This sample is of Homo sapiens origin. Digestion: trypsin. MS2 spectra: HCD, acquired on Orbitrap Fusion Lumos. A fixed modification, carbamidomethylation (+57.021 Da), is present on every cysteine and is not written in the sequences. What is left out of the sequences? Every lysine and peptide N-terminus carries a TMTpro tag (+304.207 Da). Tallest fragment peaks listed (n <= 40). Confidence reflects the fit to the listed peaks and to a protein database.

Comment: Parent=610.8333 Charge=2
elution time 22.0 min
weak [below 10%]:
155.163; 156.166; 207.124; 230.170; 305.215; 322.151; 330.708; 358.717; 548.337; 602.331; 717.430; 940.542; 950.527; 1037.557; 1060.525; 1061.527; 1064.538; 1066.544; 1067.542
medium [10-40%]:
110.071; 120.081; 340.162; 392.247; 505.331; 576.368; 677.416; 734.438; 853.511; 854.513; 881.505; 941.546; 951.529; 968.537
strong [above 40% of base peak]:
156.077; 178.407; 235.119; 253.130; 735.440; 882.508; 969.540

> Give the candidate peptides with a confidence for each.
SLATGFSPH, secure

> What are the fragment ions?
110.07 -> H immonium; 120.08 -> F immonium; 156.08 -> y1; 235.12 -> y2-18; 253.13 -> y2; 305.22 -> tag ion; 322.15 -> y3-18; 340.16 -> y3; 392.25 -> b1; 505.33 -> b2; 576.37 -> b3; 677.42 -> b4; 734.44 -> b5; 853.51 -> a6; 881.51 -> b6; 940.54 -> a7; 950.53 -> b7-18; 968.54 -> b7

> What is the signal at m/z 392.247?
The peak at m/z 392.247 belongs to b1, i.e. the first residue (S), charge 1+.

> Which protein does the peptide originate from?
WD repeat and FYVE domain-containing protein 1 (WDFY1, Q8IWB7), residues 402 to 410.

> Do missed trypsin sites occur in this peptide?
No missed sites.